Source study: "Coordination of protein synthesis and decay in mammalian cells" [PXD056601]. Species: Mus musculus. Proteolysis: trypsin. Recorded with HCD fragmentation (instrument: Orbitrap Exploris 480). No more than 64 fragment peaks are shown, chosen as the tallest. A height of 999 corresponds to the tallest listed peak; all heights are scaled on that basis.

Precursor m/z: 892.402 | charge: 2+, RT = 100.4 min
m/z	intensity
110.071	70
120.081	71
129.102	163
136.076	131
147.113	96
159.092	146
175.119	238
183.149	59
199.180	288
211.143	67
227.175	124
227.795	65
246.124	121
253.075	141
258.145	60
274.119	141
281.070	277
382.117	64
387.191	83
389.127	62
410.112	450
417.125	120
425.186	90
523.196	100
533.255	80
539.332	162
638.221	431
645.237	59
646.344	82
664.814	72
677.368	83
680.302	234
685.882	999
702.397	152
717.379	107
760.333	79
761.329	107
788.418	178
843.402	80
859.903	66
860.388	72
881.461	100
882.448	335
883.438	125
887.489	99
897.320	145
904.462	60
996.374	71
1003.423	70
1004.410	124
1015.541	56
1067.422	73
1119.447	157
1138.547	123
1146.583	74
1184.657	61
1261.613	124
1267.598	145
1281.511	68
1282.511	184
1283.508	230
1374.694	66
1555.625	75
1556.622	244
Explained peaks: y1 +K at 147.11 | y4 +QEE at 533.26 | y5 +L at 646.34 | y6 +A at 717.38 | y7 +A at 788.42 | y8 +V at 887.49 | y9 +Q at 1015.54 | y10 +M at 1146.58 | y11 +D at 1261.61 | y12 +L at 1374.69 | b2 +C(pyrocam)H at 281.07 | b3 +E at 410.11 | b4 +L at 523.20 | b5 +D at 638.22 | b7 +MQ at 897.32 | b8 +V at 996.37 | b9 +A at 1067.42 | y1-H2O at 129.10 | y2-H2O at 258.15 | y3-H2O at 387.19 | a2 at 253.08 | a3 at 382.12 | immonium H at 110.07
Suggested sequence: C(pyrocam)HELDMQVAALQEEK
Assignment confidence: favoured, 75%
Observed mass: 1782.789 Da